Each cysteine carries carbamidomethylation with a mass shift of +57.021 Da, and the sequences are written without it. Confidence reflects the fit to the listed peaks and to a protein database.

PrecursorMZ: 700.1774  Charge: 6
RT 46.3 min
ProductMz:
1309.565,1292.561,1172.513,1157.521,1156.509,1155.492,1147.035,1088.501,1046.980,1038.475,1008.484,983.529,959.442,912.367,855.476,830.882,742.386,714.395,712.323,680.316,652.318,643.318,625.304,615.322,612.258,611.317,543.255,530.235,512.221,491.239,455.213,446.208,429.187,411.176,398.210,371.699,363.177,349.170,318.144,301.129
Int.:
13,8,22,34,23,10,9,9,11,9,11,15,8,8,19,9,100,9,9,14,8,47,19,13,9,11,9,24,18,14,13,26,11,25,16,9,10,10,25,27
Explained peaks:
398.210  y3
1172.513  y10
1309.565  y11
830.882  y14++
1046.980  y18++
1147.035  y20++
301.129  b2
429.187  b3
530.235  b4
643.318  b5
742.386  b6
371.699  b6++
855.476  b7
983.529  b8
1155.492  y10-NH3
411.176  b3-H2O
512.221  b4-H2O
625.304  b5-H2O
615.322  a5
714.395  a6
318.144  internal PGY
363.177  internal PQH
491.239  internal PQHQ
543.255  internal PGYPQ
680.316  internal PGYPQH
Peptide matches:
1. HYQTLVIQLPGYPQHQTVTTTEITHHGTCQDVNHNK (confidence 90%)
Chemical formula: C182H279N55O58S
Intensity explained: 72%
Bonds covered: 13 of 35
From protein: Desmoplakin (DSP, P15924)
Position in protein: 618-653
Species: Homo sapiens
Residues whose order the peaks leave open: H1-Y2, L9-Q16, T17-V18, T19-E22, I23-H25, G27-N33, H34-K36

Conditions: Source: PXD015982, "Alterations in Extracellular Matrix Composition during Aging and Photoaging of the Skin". The sample material stems from Homo sapiens. Sample conditions: material: skin, forearm (sun-exposed). enzyme=trypsin. Instrument used: LTQ Orbitrap Velos.